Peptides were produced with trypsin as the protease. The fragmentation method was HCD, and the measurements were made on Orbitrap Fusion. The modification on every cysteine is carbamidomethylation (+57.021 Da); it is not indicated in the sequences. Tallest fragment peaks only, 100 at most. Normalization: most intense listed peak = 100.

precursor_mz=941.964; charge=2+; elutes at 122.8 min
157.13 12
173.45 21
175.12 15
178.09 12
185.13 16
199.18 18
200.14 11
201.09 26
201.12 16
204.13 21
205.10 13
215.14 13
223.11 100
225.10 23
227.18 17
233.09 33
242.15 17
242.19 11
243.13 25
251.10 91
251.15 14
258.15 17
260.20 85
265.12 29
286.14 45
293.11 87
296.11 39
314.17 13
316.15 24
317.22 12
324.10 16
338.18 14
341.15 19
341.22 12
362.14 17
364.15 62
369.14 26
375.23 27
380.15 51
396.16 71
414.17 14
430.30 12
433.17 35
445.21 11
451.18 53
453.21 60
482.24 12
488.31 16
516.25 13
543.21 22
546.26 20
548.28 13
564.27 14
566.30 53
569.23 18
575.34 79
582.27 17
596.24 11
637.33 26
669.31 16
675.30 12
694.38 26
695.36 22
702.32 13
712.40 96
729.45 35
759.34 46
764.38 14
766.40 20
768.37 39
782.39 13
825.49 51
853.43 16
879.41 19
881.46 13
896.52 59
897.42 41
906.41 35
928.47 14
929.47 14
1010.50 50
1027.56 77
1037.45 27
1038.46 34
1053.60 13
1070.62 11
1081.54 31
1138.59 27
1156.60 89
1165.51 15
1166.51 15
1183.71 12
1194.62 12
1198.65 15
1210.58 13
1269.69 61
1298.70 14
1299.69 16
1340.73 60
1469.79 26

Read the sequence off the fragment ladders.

The precursor is at m/z 941.964, its charge is 2+, and its neutral mass is 1881.913 Da.

y series, read from the C-terminus, starting from water plus a proton (19.018):
y2 260.20: +241.18 = perhaps K + L/I (order unknown)
y3 375.23: +115.03 = D
y4 488.31: +113.08 = L/I
y5 575.34: +87.03 = S
y6 712.40: +137.06 = H
y7 825.49: +113.09 = L/I
y8 896.52: +71.03 = A
y9 1027.56: +131.04 = M
y10 1156.60: +129.04 = E
y11 1269.69: +113.09 = L/I
y12 1340.73: +71.04 = A
Between the last y ion and the whole peptide (MH+): 542.19 = a stretch of undetermined residues

Take a proton (1.007) as the start and read the b series from the N-terminus:
b2 251.10: +250.09 = perhaps S + Y (order unknown)
b3 414.17: +163.07 = Y
b4 543.21: +129.04 = E

So far the sequence reads [250.09 Da]YEALEMALHSLD[241.18 Da], with masses in place of the unread parts. Mass does not tell L from I, so L stands for either.

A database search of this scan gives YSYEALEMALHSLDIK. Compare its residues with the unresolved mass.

- YS: calculated 250.095, observed 250.09
- IK: calculated 241.179, observed 241.18
Total: 1881.918 Da calculated, 1881.913 Da from the precursor.

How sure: 99%
Fragment matches: 223.11: a2, 712.40: y6, 251.10: b2, 1156.60: y10, 260.20: y2, 575.34: y5, 1027.56: y9, 396.16: b3-H2O, 364.15: int. YEA, 1269.69: y11, 453.21: int. HSLD, 1340.73: y12, 896.52: y8, 451.18: int. SYEA, 825.49: y7, 380.15: int. SYE, 233.09: b2-H2O, 375.23: y3, 1138.59: y10-H2O, 694.38: y6-H2O, 316.15: int. SLD, 543.21: b4, 362.14: int. SYE-H2O, 488.31: y4, 338.18: int. LHS, 414.17: b3, 314.17: int. EAL, 242.19: y2-H2O, 596.24: b5-H2O, 445.21: int. ALEM